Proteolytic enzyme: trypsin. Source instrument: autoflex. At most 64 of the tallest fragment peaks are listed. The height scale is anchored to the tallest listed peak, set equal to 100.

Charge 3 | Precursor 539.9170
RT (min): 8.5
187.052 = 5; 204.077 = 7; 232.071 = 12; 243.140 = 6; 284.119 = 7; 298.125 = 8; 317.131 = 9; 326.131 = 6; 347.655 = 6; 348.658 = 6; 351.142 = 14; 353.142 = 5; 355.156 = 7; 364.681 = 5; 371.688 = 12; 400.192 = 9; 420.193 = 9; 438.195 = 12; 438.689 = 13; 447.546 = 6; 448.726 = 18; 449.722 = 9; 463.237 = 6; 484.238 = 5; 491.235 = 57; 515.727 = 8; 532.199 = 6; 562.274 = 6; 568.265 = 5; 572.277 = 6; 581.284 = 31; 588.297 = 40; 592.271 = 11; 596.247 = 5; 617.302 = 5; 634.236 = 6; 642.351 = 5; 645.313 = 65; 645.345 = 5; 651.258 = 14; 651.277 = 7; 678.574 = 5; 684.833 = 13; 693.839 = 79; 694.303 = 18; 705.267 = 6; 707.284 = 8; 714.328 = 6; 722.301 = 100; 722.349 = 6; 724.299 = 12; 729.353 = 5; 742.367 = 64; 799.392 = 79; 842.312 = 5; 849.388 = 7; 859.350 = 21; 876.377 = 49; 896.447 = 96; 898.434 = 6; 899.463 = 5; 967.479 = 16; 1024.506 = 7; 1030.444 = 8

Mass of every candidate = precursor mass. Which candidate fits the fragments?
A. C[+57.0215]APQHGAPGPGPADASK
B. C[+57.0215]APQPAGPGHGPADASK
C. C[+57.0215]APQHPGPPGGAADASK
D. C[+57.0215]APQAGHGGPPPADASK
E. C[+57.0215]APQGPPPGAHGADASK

Answer: A (C[+57.0215]APQHGAPGPGPADASK). Matched ions (b and y): 21 for A, 8 for B, 7 for C, 11 for D and 5 for E.

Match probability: 99%
Annotated peaks: a2 (204.077), b2 (232.071), b6-H2O++ (317.131), b6++ (326.131), b7-NH3++ (353.142), internal PADA (355.156), y8++ (371.688), y9++ (400.192), internal PGPAD (438.195), b9++ (438.689), y10++ (448.726), y11++ (484.238), y5 (491.235), b11++ (515.727), y13-H2O++ (572.277), y13++ (581.284), y6 (588.297), b6-NH3 (634.236), y7 (645.313), b6 (651.258), y15-H2O++ (684.833), y15++ (693.839), a7 (694.303), b7-NH3 (705.267), b7 (722.301), y16++ (729.353), y8 (742.367), y9 (799.392), b9-NH3 (859.350), b9 (876.377), y10 (896.447), y11 (967.479), y12 (1024.506), b11 (1030.444)